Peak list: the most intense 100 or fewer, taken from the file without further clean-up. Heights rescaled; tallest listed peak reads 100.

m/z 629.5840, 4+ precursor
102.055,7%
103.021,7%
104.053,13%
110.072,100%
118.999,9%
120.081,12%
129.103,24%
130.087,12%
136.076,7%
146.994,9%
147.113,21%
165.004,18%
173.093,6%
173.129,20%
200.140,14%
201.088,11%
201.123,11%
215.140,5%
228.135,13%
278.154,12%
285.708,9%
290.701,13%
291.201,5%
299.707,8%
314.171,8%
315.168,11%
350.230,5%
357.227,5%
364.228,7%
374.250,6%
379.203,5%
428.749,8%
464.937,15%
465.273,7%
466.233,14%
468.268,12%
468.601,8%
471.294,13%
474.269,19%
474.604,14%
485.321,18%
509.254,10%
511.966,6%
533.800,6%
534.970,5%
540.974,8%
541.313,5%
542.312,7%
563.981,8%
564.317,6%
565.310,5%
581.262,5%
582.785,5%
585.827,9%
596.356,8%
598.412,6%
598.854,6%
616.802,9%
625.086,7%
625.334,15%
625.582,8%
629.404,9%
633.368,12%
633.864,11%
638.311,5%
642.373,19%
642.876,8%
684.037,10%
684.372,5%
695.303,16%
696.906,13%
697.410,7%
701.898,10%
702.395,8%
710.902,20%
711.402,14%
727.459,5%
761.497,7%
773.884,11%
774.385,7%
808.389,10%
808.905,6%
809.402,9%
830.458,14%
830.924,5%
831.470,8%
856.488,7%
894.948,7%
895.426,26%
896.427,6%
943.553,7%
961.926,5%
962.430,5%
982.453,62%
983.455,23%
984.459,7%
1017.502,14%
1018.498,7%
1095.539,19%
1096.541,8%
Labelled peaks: 147.113 is y1, 278.154 is y2, 379.203 is y3, 466.233 is y4, 581.262 is y5, 695.303 is y6, 808.389 is y7, 895.426 is y8, 982.453 is y9, 1095.539 is y10, 616.802 is y11^2, 773.884 is y14^2, 894.948 is y16^2, 357.227 is b3, 485.321 is b4, 598.412 is b5, 299.707 is b5^2, 200.140 is b5^3, 364.228 is b6^2, 856.488 is b7, 428.749 is b7^2, 542.312 is b9^2, 598.854 is b10^2, 642.373 is b11^2, 710.902 is b12^2, 474.269 is b12^3, 511.966 is b13^3, 540.974 is b14^3, 684.037 is b18^3, 129.103 is y1-H2O, 130.087 is y1-NH3, 290.701 is b5-H2O^2, 533.800 is b9-NH3^2, 633.368 is b11-H2O^2, 701.898 is b12-H2O^2, 625.086 is p-H2O^4, 625.334 is p-NH3^4, 173.129 is int. LS-CO, 201.123 is int. LS, 228.135 is int. IN, 315.168 is int. NLS, 102.055 is Imm-E, 104.053 is Imm-M, 110.072 is Imm-H, 291.201 is b5-H2O^2 isotope, 474.604 is b12^3 isotope, 541.313 is b14^3 isotope, 625.582 is p-NH3^4 isotope, 633.864 is b11-H2O^2 isotope, 642.876 is b11^2 isotope, 684.372 is b18^3 isotope, 702.395 is b12-H2O^2 isotope, 711.402 is b12^2 isotope, 774.385 is y14^2 isotope, 896.427 is y8 isotope, 983.455 is y9 isotope, 984.459 is y9 2nd isotope, 1096.541 is y10 isotope
First choice: RLSKLEEINLSHLSSLNDSTMK
Confidence: 0.99
Could also be: none found
Theoretical neutral mass: 2514.3112 Da; Bonds covered: 19 of 21; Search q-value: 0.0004; From protein: Protein DIA2 (DIA2, Q08496); Residues: 615-636

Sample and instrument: The biological source of the sample is Saccharomyces cerevisiae. IgG bead immunoprecipitation from S-phase yeast extracts; SDS-PAGE on 4-12% Bis-Tris gels; each lane cut into 40 slices, trypsin digested (GeLC40); LC-MS/MS on Orbitrap Exploris 480; Scaffold analysis. Recorded for this sample: strain: W303 background; material: cell extract immunoprecipitate; time: mid S-phase; extract: IgG immunoprecipitation, gel lane cut into 40 slices. Protease: trypsin. Analysis was carried out on Orbitrap Exploris 480.